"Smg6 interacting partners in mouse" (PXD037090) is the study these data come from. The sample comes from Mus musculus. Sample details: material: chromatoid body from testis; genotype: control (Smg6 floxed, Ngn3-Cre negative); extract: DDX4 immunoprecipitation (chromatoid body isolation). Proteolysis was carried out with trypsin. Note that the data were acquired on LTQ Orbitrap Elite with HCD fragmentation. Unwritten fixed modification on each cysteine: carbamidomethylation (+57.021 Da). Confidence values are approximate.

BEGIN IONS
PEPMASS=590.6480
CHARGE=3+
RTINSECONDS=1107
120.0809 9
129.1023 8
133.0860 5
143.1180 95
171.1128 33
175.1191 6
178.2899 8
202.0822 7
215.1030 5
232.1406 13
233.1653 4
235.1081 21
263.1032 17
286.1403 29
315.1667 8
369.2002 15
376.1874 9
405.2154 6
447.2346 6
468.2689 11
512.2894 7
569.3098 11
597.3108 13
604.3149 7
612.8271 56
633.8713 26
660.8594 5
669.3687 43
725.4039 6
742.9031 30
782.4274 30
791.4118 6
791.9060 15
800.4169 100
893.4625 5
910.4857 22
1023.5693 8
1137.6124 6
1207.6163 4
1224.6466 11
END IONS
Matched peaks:
y1 175.1191
y2 232.1406
y3 369.2002
y4 468.2689
y5 597.3108
y6 725.4039
y7 782.4274
y8 910.4857
y9 1023.5693
y9(2+) 512.2894
y10 1137.6124
y10(2+) 569.3098
y11 1224.6466
y11(2+) 612.8271
y12(2+) 669.3687
y13(2+) 742.9031
y14(2+) 800.4169
b2 171.1128
b3 286.1403
y8-NH3 893.4625
y8-NH3(2+) 447.2346
y11-NH3 1207.6163
y11-NH3(2+) 604.3149
y12-NH3(2+) 660.8594
y14-H2O(2+) 791.4118
y14-NH3(2+) 791.9060
a2 143.1180
int(SN) 202.0822
int(VD) 215.1030
int(DF-CO) 235.1081
int(DF) 263.1032
int(LSN) 315.1667
int(DFL) 376.1874
imm(F) 120.0809
Proposed sequence: AVDFLSNLQGKEVHGR
Assignment confidence: almost certain
Lower-ranked matches: nothing close
Formula: C77H124N24O24
Calculated mass: 1768.9220 Da
Mass error: +0.1 ppm
Intensity explained: 92%
Bond coverage: 14 of 15
From protein: Tudor domain-containing protein 6 (Tdrd6, P61407)
Taxon: Mus musculus